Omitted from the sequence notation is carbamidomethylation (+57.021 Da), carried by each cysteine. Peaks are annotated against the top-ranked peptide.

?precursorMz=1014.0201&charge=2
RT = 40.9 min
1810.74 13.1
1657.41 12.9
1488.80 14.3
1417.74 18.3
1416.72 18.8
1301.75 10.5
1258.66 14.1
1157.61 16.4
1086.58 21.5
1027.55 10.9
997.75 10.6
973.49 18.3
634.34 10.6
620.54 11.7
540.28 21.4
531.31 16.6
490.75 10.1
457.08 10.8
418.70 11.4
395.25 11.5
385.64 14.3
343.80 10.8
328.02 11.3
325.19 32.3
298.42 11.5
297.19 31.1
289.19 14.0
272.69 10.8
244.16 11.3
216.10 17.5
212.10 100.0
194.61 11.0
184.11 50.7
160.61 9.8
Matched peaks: {"y3 +AAK": 289.19, "y5 +LE": 531.31, "y9": 973.49, "y10 +I": 1086.58, "y11 +A": 1157.61, "y12 +T": 1258.66, "y14 +SA": 1416.72, "b2 +(+26)-NA": 212.10, "b3 +I": 325.19, "b5 +NT": 540.28, "a2": 184.11, "a3": 297.19, "NT internal": 216.10}
What it could be:
- (+26)-NAINTASATAINEAQLEAAK (confidence 90%)
Share of listed intensity explained: 60%
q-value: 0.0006
Species: Flavobacterium johnsoniae
Precursor neutral mass: 2026.026 Da
Residues the ladder does not order: N1-A2, N4-T5, S7-A8, N12-Q15, L16-E17, A18-K20

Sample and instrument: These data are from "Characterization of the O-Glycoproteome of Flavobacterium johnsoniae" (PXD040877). The sample was sourced from Flavobacterium johnsoniae UW101. Recorded for this sample: strain: UW101; extract: SDS-PAGE gel bands, trypsin digest. Cleavage enzyme: trypsin. Measurements were performed with Orbitrap Fusion Lumos as the instrument.